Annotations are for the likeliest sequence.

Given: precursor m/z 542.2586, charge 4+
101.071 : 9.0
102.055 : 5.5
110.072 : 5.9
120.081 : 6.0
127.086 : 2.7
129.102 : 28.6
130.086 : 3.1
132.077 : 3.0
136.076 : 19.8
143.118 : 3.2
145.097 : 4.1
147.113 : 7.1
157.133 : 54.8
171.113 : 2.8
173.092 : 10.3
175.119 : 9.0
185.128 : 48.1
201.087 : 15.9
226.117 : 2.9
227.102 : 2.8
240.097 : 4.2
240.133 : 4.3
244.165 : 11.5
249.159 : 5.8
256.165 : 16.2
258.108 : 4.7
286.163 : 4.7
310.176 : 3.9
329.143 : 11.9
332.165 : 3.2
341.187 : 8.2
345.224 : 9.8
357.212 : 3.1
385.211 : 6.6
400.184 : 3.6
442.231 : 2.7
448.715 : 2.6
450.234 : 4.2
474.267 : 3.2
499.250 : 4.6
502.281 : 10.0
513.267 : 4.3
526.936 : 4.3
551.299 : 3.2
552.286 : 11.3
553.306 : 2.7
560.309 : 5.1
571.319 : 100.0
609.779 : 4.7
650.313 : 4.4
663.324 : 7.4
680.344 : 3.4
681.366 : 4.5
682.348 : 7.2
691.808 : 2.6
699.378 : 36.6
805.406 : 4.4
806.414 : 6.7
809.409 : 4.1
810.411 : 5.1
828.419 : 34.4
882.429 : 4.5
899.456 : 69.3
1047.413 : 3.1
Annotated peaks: immonium Q at 101.071, immonium E at 102.055, immonium H at 110.072, immonium F at 120.081, y1-H2O at 129.102, y1-NH3 at 130.086, a2 at 145.097, y1 at 147.113, b2 at 173.092, y2 at 244.165, y6-NH3(2+) at 332.165, y8(2+) at 448.715, b10-H2O(2+) at 551.299, y5 at 552.286, b10(2+) at 560.309, b6 at 650.313, y6-NH3 at 663.324, y6 at 680.344, y9 at 1047.413
Shortlist: {"ATDKSFVEKLC(triox)SEQGNHPK": "40%"}

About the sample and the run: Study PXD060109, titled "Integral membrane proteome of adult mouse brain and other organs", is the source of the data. The sample was sourced from Mus musculus. Digestion protease: trypsin.